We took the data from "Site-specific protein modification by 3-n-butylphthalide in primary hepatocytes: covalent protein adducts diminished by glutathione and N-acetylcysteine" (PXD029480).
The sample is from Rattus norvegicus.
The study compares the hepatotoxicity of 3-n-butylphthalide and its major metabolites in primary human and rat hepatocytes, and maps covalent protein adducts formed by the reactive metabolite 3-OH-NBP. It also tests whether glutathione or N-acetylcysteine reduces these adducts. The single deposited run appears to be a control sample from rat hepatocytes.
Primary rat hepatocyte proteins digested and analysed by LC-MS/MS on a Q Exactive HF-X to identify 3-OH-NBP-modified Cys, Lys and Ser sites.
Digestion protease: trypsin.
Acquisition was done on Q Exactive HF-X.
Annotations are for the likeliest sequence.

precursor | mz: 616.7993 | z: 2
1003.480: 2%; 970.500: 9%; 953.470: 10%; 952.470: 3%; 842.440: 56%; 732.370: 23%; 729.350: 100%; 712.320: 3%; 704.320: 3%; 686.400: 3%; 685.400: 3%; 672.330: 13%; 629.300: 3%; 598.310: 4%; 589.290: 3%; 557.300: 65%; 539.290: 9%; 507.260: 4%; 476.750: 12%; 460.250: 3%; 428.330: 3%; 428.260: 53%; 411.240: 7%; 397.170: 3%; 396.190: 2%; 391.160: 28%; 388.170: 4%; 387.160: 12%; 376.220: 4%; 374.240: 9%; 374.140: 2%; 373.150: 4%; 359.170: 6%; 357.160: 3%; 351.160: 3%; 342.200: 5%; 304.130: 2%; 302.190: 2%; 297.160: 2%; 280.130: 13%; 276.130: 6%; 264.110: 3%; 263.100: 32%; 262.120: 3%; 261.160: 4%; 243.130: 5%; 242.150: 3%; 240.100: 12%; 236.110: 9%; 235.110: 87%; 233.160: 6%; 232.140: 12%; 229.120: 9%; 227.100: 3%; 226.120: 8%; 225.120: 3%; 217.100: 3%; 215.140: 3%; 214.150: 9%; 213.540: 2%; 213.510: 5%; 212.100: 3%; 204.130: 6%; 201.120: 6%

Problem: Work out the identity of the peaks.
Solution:
m/z 232.140: y2
m/z 428.260: y4
m/z 557.300: y5
m/z 672.330: y6
m/z 729.350: y7
m/z 842.440: y8
m/z 970.500: y9
m/z 263.100: b2
m/z 391.160: b3
m/z 539.290: y5-H2O
m/z 712.320: y7-NH3
m/z 953.470: y9-NH3
m/z 476.750: y9-H2O++
m/z 373.150: b3-H2O
m/z 235.110: a2
m/z 227.100: int(EP)
m/z 242.150: int(QI)

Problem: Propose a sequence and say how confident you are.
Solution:
  DFQIGDEPVGR: near certain, 99%